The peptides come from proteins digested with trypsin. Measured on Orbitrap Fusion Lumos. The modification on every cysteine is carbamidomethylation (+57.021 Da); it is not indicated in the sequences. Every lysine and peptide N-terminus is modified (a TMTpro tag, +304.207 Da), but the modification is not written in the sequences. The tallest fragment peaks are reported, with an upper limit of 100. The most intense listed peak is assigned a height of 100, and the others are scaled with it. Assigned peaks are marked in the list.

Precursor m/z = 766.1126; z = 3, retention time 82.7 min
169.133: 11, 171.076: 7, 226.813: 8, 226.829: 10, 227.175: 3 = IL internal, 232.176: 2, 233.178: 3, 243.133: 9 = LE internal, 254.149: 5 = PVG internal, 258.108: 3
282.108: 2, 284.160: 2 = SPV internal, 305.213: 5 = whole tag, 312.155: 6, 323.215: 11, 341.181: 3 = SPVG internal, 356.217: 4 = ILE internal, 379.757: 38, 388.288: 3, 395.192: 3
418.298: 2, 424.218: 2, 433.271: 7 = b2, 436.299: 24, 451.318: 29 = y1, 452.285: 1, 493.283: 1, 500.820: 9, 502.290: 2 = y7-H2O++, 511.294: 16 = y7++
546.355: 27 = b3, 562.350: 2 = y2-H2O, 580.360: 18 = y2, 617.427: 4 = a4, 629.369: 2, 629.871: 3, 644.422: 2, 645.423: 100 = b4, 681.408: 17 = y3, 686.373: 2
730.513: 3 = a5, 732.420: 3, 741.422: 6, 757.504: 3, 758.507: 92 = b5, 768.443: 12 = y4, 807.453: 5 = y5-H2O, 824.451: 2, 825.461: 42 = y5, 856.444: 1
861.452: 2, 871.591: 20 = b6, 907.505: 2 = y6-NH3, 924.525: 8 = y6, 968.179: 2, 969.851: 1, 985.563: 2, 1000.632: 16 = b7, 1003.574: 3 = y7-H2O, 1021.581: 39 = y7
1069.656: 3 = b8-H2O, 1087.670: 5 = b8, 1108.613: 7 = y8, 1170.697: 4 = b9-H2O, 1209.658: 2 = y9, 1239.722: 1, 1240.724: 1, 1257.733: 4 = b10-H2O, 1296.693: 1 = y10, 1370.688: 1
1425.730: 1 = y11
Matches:
1. GALVILESTSPVGSTEK [high]
Mods: only the fixed ones
Theoretical neutral mass: 2295.3183 Da
Bond coverage: 15 of 16
Residues the ladder does not order: G1-A2